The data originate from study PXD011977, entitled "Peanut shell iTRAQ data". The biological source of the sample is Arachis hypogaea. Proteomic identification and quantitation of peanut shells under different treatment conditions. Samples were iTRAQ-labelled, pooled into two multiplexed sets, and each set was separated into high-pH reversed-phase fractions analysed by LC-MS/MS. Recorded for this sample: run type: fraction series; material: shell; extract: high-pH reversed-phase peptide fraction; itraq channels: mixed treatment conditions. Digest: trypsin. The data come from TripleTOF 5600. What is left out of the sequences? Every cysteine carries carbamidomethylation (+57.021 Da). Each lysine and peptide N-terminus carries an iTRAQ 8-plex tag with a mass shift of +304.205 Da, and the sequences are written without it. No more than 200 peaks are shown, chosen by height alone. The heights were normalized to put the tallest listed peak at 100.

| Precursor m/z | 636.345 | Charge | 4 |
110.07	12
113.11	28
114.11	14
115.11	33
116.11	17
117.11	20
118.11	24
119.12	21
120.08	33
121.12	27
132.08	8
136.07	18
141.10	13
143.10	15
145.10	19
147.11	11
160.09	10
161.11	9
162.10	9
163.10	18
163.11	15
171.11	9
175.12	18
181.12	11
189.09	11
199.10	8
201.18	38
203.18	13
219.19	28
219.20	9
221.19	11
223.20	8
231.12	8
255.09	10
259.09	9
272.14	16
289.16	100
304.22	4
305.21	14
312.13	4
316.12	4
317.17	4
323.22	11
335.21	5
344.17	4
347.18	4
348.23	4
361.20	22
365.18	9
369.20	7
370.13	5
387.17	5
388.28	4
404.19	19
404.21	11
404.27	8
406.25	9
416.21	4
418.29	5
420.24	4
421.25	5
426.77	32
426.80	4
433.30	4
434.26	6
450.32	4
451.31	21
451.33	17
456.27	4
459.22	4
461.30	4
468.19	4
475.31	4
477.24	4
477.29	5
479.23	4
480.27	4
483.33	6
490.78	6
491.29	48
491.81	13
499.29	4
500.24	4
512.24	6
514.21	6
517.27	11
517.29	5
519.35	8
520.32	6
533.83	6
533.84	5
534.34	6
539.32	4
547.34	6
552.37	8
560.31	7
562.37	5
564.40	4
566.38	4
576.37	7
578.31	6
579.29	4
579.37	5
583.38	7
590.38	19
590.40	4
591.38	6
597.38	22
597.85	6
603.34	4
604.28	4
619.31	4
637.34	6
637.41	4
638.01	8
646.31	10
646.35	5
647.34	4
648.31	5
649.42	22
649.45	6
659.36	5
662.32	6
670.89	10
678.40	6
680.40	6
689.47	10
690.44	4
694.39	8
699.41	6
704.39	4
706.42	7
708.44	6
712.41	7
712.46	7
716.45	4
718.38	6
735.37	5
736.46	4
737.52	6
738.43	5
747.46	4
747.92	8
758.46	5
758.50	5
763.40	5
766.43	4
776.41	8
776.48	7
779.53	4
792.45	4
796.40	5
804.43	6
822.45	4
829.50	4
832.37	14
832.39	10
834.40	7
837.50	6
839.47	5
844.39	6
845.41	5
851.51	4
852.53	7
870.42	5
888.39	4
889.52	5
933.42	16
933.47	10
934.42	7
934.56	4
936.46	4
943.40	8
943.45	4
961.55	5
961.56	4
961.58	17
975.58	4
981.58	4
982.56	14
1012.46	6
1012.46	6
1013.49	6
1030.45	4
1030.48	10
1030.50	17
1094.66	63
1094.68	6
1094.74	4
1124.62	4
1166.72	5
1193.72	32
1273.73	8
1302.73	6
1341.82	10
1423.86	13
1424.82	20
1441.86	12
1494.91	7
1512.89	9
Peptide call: KN[Deamidated]EIVFTAPTGEEIN[Deamidated]NR, 98%
Calculated mass: 2541.3536 Da; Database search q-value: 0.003; Measured neutral mass: 2541.351 Da
Assigned peaks: 113.11 (reporter ion); 114.11 (reporter ion); 115.11 (reporter ion); 116.11 (reporter ion); 117.11 (reporter ion); 118.11 (reporter ion); 119.12 (reporter ion); 121.12 (reporter ion); 175.12 (y1); 272.14 (y2-17); 289.16 (y2); 305.21 (whole tag); 404.19 (y3); 426.77 (b2^2); 491.29 (b3^2); 500.24 (y4-17); 514.21 (internal PTGEE); 517.27 (y4); 539.32 (b4-17^2); 646.31 (y5); 670.89 (b6^2); 737.52 (b1); 832.37 (y7); 852.53 (b2); 933.42 (y8); 934.42 (y8 13C); 981.58 (b3); 1012.46 (y9-18); 1030.48 (y9); 1094.66 (b4); 1193.72 (b5); 1423.86 (b7-18); 1424.82 (b7-17); 1441.86 (b7); 1494.91 (b8-18); 1512.89 (b8)